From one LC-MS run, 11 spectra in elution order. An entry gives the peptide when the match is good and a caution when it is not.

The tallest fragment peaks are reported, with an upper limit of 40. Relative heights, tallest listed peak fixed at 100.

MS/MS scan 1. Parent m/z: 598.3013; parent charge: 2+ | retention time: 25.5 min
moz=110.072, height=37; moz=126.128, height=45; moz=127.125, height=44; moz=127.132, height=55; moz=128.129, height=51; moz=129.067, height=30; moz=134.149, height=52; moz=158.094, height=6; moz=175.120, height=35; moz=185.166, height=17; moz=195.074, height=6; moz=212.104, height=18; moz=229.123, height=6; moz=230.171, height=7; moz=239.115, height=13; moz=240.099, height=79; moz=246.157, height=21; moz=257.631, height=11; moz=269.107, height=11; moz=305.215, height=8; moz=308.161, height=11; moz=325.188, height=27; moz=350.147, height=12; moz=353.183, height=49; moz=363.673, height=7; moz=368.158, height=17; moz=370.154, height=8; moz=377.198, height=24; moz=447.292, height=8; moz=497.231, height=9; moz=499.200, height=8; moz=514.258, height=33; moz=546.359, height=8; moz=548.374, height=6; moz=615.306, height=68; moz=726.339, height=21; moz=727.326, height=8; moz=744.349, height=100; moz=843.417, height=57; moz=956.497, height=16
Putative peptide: QQ[-17.0265]LVETHMAR, probability 0.60 / Q[-17.0265]QLVETHMAR, probability 0.15 / something unlisted, probability 0.25
The fragments leave the site open.
Peaks accounted for (first sequence):
| m/z | ion |
|---|---|
| 110.072 | immonium H |
| 158.094 | y1-17 |
| 175.120 | y1 |
| 212.104 | a2 |
| 239.115 | internal TH |
| 240.099 | b2 |
| 246.157 | y2 |
| 269.107 | internal HM |
| 325.188 | a3 |
| 350.147 | internal ETH-18 |
| 353.183 | b3 |
| 363.673 | y6-18^2 |
| 368.158 | internal ETH |
| 370.154 | internal THM |
| 377.198 | y3 |
| 497.231 | y4-17 |
| 499.200 | internal ETHM |
| 514.258 | y4 |
| 615.306 | y5 |
| 726.339 | y6-18 |
| 727.326 | y6-17 |
| 744.349 | y6 |
| 843.417 | y7 |
| 956.497 | y8 |

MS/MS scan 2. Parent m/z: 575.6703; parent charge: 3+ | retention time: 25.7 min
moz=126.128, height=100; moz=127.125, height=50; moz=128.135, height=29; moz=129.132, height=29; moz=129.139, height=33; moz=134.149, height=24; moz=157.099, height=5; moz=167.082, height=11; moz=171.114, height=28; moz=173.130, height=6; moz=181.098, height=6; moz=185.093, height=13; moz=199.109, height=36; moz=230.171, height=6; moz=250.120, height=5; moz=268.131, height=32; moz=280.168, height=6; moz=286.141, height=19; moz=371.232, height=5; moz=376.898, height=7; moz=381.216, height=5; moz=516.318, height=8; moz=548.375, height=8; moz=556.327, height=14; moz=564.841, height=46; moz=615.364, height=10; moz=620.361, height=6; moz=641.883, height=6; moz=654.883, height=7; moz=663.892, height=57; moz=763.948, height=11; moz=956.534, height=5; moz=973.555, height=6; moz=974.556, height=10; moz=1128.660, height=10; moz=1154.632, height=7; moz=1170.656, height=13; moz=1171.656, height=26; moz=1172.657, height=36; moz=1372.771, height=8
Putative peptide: Q[+0.9840]LRPTGQLRGGLKGSR, probability 0.40 / something unlisted, probability 0.60
Peaks accounted for:
| m/z | ion |
|---|---|
| 556.327 | y11-17^2 |
| 564.841 | y11^2 |
| 615.364 | y12^2 |
| 654.883 | y13-18^2 |
| 663.892 | y13^2 |
| 1128.660 | y11 |

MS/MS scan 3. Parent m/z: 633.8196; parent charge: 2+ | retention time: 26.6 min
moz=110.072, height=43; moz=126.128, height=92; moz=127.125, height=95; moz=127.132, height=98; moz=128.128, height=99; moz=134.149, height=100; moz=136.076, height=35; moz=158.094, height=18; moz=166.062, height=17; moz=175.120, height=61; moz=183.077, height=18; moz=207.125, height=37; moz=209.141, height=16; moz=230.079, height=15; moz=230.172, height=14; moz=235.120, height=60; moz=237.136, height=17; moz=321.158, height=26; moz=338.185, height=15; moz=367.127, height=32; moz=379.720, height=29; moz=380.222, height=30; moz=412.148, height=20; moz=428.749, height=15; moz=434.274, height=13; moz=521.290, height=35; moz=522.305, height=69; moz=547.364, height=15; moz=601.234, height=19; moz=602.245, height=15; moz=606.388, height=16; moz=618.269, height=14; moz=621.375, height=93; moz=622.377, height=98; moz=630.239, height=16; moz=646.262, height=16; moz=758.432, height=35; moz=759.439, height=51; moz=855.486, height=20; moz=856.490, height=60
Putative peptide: Q[-17.0265]ADNPHVALYR, probability 0.65 / QADN[-17.0265]PHVALYR, probability 0.10 / something unlisted, probability 0.25
The fragments leave the site open.
Peaks accounted for (first sequence):
| m/z | ion |
|---|---|
| 110.072 | immonium H |
| 136.076 | immonium Y |
| 158.094 | y1-17 |
| 175.120 | y1 |
| 183.077 | b2 |
| 321.158 | y2-17 |
| 338.185 | y2 |
| 379.720 | y6^2 |
| 412.148 | b4 |
| 522.305 | y4 |
| 618.269 | a6 |
| 621.375 | y5 |
| 646.262 | b6 |
| 758.432 | y6 |
| 855.486 | y7 |

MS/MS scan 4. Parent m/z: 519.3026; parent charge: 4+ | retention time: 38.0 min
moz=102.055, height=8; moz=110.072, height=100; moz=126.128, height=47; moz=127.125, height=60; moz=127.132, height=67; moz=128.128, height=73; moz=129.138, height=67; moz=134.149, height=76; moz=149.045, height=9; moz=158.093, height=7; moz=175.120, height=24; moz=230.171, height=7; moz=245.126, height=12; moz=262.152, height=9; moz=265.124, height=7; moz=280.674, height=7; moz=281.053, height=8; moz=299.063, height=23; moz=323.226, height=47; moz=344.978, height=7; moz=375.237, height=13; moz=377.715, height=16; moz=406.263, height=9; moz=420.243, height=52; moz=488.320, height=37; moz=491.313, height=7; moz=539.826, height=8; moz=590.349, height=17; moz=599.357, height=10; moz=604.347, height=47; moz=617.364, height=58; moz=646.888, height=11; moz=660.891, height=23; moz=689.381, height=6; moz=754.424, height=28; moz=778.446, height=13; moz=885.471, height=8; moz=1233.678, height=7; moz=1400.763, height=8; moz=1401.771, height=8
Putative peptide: TLGPARAQSPRPAPQGILSR selected as M+1, probability 0.85 / something unlisted, probability 0.15
Molecular formula: C89H153N31O26
Monoisotopic mass: 2072.1603 Da
Share of listed intensity explained: 10%
Organism: Mus musculus
Residues the ladder does not order: T1-G16
Peaks accounted for:
| m/z | ion |
|---|---|
| 158.093 | y1-17 |
| 175.120 | y1 |
| 245.126 | y2-17 |
| 262.152 | y2 |
| 375.237 | y3 |
| 488.320 | y4 |

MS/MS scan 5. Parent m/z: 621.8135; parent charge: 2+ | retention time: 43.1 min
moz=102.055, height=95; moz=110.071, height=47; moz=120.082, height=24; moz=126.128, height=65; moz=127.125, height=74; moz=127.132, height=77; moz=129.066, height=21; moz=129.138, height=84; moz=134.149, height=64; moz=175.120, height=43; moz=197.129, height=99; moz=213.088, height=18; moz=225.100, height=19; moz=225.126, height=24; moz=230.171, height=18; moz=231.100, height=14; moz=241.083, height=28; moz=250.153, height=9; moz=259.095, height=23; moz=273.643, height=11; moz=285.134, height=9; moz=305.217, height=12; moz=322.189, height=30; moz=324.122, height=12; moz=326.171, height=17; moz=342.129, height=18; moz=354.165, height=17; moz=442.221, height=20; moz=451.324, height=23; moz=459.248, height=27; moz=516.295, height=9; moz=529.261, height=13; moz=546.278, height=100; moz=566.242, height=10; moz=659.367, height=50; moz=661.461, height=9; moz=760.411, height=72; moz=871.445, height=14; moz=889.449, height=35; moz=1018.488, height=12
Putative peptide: Q[-17.0265]IEETLSHFR, probability 0.70 / something unlisted, probability 0.30
Peaks accounted for:
| m/z | ion |
|---|---|
| 102.055 | immonium E |
| 110.071 | immonium H |
| 120.082 | immonium F |
| 175.120 | y1 |
| 197.129 | a2 |
| 213.088 | internal ET-18 |
| 225.100 | internal SH |
| 225.126 | b2 |
| 231.100 | internal ET |
| 241.083 | internal EE-18 |
| 259.095 | internal EE |
| 285.134 | internal HF |
| 322.189 | y2 |
| 326.171 | a3 |
| 354.165 | b3 |
| 442.221 | y3-17 |
| 459.248 | y3 |
| 529.261 | y4-17 |
| 546.278 | y4 |
| 566.242 | b5-18 |
| 659.367 | y5 |
| 760.411 | y6 |
| 871.445 | y7-18 |
| 889.449 | y7 |
| 1018.488 | y8 |

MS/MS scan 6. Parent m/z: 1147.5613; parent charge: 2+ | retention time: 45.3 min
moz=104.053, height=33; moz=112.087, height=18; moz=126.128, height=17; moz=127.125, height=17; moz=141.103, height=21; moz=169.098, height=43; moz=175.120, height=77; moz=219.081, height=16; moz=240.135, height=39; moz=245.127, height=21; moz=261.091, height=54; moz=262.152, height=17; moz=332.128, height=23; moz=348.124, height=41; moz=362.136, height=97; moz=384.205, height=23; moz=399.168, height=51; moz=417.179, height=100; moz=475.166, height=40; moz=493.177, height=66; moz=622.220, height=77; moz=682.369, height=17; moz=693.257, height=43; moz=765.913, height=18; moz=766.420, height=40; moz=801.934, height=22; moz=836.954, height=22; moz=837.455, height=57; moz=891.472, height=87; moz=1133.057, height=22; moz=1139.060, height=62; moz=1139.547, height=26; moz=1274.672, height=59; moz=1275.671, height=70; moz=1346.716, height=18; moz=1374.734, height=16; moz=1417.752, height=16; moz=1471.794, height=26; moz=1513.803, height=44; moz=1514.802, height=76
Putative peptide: not identified

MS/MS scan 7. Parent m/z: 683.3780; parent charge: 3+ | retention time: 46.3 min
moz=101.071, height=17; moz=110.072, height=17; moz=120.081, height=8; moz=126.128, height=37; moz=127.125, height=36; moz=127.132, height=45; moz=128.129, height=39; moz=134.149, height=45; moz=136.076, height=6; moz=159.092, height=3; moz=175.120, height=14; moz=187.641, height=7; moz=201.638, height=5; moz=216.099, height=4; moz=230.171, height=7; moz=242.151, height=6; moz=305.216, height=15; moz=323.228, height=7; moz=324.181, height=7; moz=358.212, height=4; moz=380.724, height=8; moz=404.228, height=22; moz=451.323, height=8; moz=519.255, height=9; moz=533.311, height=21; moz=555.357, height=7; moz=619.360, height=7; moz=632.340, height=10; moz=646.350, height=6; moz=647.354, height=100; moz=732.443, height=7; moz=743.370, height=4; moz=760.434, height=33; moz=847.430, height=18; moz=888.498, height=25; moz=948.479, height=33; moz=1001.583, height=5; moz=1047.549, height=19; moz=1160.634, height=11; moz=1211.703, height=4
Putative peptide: no peptide assigned

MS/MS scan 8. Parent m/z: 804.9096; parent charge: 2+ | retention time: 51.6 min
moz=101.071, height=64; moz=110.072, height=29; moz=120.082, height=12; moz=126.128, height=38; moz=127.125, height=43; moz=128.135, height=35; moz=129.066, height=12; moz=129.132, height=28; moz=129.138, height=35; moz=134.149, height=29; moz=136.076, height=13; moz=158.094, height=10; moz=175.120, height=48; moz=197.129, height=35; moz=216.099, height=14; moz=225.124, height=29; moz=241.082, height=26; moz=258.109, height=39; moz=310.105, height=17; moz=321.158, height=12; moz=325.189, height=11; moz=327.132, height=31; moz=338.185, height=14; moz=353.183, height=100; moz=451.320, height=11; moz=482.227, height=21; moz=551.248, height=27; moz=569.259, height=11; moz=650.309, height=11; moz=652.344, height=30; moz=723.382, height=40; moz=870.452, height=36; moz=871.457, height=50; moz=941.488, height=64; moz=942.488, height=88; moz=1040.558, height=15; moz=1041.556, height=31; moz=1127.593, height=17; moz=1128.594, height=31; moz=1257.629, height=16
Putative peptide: QIQ[-17.0265]ESVAFASQVYR, probability 0.40 / Q[-17.0265]IQESVAFASQVYR, probability 0.30 / something unlisted, probability 0.30
The fragments leave the site open.
Peaks accounted for (first sequence):
| m/z | ion |
|---|---|
| 101.071 | a1 |
| 120.082 | immonium F |
| 136.076 | immonium Y |
| 158.094 | y1-17 |
| 175.120 | y1 |
| 216.099 | internal SQ |
| 225.124 | b2-17 |
| 241.082 | internal Q[-17.0265]E |
| 321.158 | y2-17 |
| 325.189 | a3 |
| 338.185 | y2 |
| 353.183 | b3 |
| 482.227 | b4 |
| 551.248 | b5-18 |
| 569.259 | b5 |
| 652.344 | y5 |
| 723.382 | y6 |
| 870.452 | y7 |
| 941.488 | y8 |
| 1040.558 | y9 |
| 1127.593 | y10 |

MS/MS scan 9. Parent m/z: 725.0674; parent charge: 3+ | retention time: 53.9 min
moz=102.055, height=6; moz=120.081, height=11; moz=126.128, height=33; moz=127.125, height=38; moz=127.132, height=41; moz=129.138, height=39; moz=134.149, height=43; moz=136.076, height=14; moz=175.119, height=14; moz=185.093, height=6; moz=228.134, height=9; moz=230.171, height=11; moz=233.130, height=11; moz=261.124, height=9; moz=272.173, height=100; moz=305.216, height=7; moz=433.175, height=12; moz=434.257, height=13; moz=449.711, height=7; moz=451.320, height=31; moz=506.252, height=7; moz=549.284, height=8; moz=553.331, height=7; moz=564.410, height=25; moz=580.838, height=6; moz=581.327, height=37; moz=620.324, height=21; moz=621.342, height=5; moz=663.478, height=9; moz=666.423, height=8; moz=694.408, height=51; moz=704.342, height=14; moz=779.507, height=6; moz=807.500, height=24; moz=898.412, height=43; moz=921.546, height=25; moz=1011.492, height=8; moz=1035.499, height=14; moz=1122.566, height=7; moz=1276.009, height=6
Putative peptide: unidentified

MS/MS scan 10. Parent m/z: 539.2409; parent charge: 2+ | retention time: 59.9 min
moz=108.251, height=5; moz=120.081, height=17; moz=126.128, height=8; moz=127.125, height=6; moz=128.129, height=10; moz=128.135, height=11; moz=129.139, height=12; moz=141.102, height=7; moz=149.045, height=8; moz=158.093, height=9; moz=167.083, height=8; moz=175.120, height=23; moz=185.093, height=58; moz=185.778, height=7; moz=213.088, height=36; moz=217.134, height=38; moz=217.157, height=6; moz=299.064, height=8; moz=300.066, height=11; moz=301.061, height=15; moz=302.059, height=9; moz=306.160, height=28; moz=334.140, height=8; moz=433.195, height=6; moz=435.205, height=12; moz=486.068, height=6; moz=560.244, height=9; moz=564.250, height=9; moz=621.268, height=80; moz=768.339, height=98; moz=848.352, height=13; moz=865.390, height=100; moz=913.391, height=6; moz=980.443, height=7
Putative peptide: PDPFGEEMR, probability 0.99
Molecular formula: C46H68N12O16S
Monoisotopic mass: 1076.4597 Da
Error: +7.0 ppm
Share of listed intensity explained: 71%
Organism: Mus musculus
Residues the ladder does not order: P1-D2
Peaks accounted for:
| m/z | ion |
|---|---|
| 120.081 | immonium F |
| 158.093 | y1-17 |
| 175.120 | y1 |
| 185.093 | a2 |
| 213.088 | b2 |
| 306.160 | y2 |
| 334.140 | internal FGE |
| 433.195 | y7^2 |
| 435.205 | y3 |
| 564.250 | y4 |
| 621.268 | y5 |
| 768.339 | y6 |
| 848.352 | y7-17 |
| 865.390 | y7 |

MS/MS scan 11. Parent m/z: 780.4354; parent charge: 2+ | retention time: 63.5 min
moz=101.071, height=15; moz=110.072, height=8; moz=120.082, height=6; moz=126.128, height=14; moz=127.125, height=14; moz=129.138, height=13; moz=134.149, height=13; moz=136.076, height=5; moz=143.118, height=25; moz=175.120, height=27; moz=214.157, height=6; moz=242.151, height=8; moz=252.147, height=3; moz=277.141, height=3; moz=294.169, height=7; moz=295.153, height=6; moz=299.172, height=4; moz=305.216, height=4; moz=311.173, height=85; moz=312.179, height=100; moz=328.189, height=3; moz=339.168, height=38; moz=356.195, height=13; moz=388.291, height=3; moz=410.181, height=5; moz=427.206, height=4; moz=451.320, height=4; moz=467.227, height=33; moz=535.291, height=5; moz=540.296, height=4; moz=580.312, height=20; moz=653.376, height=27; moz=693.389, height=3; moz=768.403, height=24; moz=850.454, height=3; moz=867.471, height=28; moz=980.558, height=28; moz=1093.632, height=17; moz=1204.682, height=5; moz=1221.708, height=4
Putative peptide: QGGIQ[-17.0265]LLVDLLDHR, probability 0.55 / Q[-17.0265]GGIQLLVDLLDHR, probability 0.15 / something unlisted, probability 0.30
The fragments leave the site open.
Peaks accounted for (first sequence):
| m/z | ion |
|---|---|
| 101.071 | a1 |
| 110.072 | immonium H |
| 175.120 | y1 |
| 294.169 | y2-18 |
| 295.153 | y2-17 |
| 312.179 | y2 |
| 328.189 | internal LVD |
| 339.168 | b4-17 |
| 356.195 | b4 |
| 410.181 | y3-17 |
| 427.206 | y3 |
| 467.227 | b5 |
| 540.296 | y4 |
| 580.312 | b6 |
| 653.376 | y5 |
| 768.403 | y6 |
| 850.454 | y7-17 |
| 867.471 | y7 |
| 980.558 | y8 |
| 1093.632 | y9 |
| 1204.682 | y10 |

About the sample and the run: Organism: Mus musculus. The sample: material: medial prefrontal cortex. The protease used was trypsin. Recorded on Orbitrap Fusion Lumos.